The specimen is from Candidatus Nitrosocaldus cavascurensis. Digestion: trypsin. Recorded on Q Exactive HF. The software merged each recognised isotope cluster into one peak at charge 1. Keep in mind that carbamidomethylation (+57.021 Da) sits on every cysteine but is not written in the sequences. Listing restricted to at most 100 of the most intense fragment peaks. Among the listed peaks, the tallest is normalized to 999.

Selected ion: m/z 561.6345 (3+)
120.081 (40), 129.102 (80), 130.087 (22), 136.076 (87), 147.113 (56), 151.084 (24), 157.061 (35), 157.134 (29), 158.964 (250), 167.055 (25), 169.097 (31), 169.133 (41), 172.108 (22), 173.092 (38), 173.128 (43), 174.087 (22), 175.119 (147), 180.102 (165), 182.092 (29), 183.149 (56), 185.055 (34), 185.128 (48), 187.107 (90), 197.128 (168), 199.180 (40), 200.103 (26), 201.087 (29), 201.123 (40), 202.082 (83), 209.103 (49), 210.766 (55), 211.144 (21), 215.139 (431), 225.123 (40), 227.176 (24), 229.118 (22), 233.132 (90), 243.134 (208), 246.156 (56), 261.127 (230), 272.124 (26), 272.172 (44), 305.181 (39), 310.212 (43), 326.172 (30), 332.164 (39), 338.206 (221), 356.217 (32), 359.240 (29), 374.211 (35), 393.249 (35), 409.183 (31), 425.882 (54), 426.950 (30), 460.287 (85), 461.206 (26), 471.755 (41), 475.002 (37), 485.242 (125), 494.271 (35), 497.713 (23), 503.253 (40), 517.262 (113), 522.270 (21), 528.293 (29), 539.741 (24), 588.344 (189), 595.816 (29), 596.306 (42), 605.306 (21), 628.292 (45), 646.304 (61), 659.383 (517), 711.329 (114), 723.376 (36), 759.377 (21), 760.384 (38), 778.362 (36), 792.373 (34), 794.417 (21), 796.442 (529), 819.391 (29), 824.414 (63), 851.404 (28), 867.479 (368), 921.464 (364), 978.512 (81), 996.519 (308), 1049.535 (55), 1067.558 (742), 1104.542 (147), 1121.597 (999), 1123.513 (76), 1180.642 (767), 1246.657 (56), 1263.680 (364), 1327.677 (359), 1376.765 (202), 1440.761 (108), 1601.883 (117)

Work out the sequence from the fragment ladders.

Since the precursor at m/z 561.6345 has charge 3+, its neutral mass is 1681.882 Da.

Beginning at water plus a proton (19.018), read the y ions from the C-terminus:
y1 175.119: +156.101 = R
y2 246.156: +71.037 = A
y3 359.240: +113.084 = L/I
y4 460.287: +101.047 = T
y5 588.344: +128.057 = Q
y6 659.383: +71.039 = A
y7 796.442: +137.059 = H
y8 867.479: +71.037 = A
y9 996.519: +129.040 = E
y10 1067.558: +71.039 = A
y11 1180.642: +113.084 = L/I
y12 1327.677: +147.035 = M(+15.99)
y13 1440.761: +113.084 = L/I
Subtract the last y ion from the whole peptide (MH+): 242.13 = tentatively E + L/I, or K + N, order unknown

Take a proton (1.007) as the start and read the b series from the N-terminus:
b2 243.134: +242.127 = tentatively E + L/I, or K + N, order unknown
b3 356.217: +113.083 = L/I
b4 503.253: +147.036 = M(+15.99)

Reading, N- to C-terminus: <242.127>LM[Oxidation]LAEAHAQTLAR (unresolved stretches are given as masses). L is written for L/I.

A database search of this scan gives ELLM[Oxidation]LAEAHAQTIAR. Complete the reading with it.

242.127: EL, 242.127 by calculation
Calculated mass 1681.882 Da; observed 1681.882 Da.

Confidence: 99%
Fragment assignments:
mz,ion
157.134,internal LA-CO
172.108,internal AQ-CO
173.092,internal AE-CO
175.119,y1
185.128,internal LA
199.180,internal LL-CO
200.103,internal AQ
201.087,internal AE
209.103,internal AH
215.139,a2
225.123,b2-H2O
227.176,internal LL
233.132,internal LM[Oxidation]-CO
243.134,b2
246.156,y2
261.127,internal LM[Oxidation]
272.124,internal AEA
332.164,internal M[Oxidation]LA
338.206,b3-H2O
356.217,b3
359.240,y3
374.211,internal LLM[Oxidation]
409.183,internal AEAH
460.287,y4
461.206,internal M[Oxidation]LAE
485.242,b4-H2O
503.253,b4
588.344,y5
659.383,y6
796.442,y7
867.479,y8
978.512,y9-H2O
996.519,y9
1067.558,y10
1180.642,y11
1263.680,y12-CH4SO
1327.677,y12
1376.765,y13-CH4SO
1440.761,y13